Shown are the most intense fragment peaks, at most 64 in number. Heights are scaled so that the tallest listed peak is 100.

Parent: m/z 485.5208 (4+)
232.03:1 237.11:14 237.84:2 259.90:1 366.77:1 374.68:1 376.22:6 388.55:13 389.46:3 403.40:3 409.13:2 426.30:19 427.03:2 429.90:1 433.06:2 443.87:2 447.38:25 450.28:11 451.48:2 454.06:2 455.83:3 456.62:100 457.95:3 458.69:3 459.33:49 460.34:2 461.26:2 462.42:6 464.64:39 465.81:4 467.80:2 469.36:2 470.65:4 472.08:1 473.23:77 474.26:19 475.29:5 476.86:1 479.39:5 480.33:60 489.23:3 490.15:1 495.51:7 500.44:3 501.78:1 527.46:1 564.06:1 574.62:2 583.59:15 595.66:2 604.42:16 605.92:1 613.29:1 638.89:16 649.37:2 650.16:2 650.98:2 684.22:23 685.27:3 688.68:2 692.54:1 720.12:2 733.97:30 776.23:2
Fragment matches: 456.62 (b_9³⁺); 473.23 (y_2); 733.97 (b_10²⁺); 684.22 (b_9²⁺); 474.26 (y_2 13C); 604.42 (b_8²⁺); 237.11 (y_2²⁺); 376.22 (y_1); 500.44 (b_6²⁺); 443.87 (b_5²⁺)
Peptide call: (tmt)-EVYQHLAHC(cam)VPK(tmt) (confident, 98%)
PTMs: a TMT 6/10/11-plex tag on the N-terminus, carbamidomethylation on C9 and a TMT 6/10/11-plex tag on K12
Molecular formula: C82[13C]8H141N21[15N]2O22S
Precursor error: -0.5 ppm
Backbone bonds with an ion: 6 of 11
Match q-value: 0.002
From protein: E3 ubiquitin-protein ligase UBR2 (Ubr2, Q6WKZ8)
Protein positions: 37-48
Measured neutral mass: 1938.054 Da

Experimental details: Sample origin: Mus musculus. The protein sample was treated with trypsin for digestion. Fragmentation used: CID. Expect fragment mass errors of up to 0.5 m/z.